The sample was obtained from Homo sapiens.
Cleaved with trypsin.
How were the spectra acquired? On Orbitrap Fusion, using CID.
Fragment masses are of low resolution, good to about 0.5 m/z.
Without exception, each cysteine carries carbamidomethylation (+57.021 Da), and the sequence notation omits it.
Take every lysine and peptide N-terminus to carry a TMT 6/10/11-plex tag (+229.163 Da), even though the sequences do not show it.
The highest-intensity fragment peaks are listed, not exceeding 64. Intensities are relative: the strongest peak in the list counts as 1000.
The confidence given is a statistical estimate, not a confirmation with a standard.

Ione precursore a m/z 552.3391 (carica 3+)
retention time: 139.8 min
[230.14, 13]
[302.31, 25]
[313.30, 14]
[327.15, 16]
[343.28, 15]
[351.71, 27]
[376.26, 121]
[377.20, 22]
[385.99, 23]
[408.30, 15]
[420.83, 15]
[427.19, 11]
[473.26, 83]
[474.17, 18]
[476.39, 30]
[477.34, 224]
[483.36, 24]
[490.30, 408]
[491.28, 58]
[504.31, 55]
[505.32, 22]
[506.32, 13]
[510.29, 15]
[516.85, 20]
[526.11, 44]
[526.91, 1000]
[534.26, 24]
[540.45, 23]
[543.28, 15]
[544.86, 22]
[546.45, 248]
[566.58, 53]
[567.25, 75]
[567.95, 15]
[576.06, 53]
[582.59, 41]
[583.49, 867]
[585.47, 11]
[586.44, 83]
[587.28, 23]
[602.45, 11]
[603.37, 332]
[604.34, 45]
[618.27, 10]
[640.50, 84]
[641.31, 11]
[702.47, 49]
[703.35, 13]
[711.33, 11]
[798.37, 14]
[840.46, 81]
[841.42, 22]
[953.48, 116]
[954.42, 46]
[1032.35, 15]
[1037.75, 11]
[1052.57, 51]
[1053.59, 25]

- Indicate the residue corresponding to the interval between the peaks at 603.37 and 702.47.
  With a residue mass of 99.07, valine (V) matches the gap of 99.10.

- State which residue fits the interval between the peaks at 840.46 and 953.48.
  The distance between the peaks is 113.02, which fits the residue mass of leucine or isoleucine (L/I), 113.08.

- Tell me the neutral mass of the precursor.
  With 1.00728 as the proton mass, (m/z − 1.00728) × 3 = 1653.995 Da.

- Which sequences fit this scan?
  M(ox)PEVITIHLK
Reliability: highly likely

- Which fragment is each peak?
  376.26 y1, 477.34 y6^2, 526.91 y7^2, 546.45 prec-H2O^3, 583.49 b8^2, 603.37 b3, 604.34 b3 iso1, 640.50 b9^2, 702.47 b4, 703.35 b4 iso1, 840.46 y5, 841.42 y5 iso1, 953.48 y6, 954.42 y6 iso1, 1052.57 y7, 1053.59 y7 iso1

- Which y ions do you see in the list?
  y1, y5, y6 and y7.